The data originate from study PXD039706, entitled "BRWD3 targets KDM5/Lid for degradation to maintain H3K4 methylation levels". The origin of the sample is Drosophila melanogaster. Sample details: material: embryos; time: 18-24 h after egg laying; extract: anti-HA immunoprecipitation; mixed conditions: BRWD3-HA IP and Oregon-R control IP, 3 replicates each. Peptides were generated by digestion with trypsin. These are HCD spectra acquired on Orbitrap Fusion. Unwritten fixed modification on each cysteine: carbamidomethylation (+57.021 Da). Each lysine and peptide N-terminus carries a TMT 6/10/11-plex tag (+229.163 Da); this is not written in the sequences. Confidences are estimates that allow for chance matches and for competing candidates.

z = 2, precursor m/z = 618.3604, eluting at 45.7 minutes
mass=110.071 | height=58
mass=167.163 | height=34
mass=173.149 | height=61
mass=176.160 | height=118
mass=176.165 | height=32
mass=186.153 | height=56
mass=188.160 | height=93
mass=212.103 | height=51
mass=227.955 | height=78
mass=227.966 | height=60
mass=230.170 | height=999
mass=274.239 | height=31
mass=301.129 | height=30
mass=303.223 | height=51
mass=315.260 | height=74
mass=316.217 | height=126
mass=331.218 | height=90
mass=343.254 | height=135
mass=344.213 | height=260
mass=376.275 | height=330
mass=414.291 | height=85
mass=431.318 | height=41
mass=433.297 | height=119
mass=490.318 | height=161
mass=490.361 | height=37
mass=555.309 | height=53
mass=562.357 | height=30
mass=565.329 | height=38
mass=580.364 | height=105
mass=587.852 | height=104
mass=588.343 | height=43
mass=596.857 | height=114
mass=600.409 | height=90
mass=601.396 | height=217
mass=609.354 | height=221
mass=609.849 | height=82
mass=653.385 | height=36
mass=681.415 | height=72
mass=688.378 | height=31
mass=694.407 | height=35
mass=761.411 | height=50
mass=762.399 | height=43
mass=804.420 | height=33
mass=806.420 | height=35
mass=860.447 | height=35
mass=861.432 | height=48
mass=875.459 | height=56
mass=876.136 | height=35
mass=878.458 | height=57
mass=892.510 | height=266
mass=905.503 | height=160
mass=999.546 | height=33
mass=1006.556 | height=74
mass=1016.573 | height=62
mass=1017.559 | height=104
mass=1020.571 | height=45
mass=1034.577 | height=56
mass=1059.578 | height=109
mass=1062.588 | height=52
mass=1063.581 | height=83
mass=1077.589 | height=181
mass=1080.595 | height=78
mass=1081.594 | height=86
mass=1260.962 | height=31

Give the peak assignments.
mz,ion
230.170,intact tag
316.217,a1
344.213,b1
376.275,y1
433.297,y2
555.309,b3
562.357,y3-H2O
580.364,y3
609.354,precursor-H2O++
609.849,precursor-NH3++
681.415,y4
860.447,b6
892.510,y6

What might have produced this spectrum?
1. NPNTFGK [98%]

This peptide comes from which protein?
SP1173 (SP1173, Q9NGV3), residues 79 to 85.

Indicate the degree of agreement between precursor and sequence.
The theoretical m/z is 618.3611, which gives an error of -1.1 ppm.

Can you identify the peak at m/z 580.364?
m/z 580.364, ion y3, the last 3 residues (FGK), charge 1+.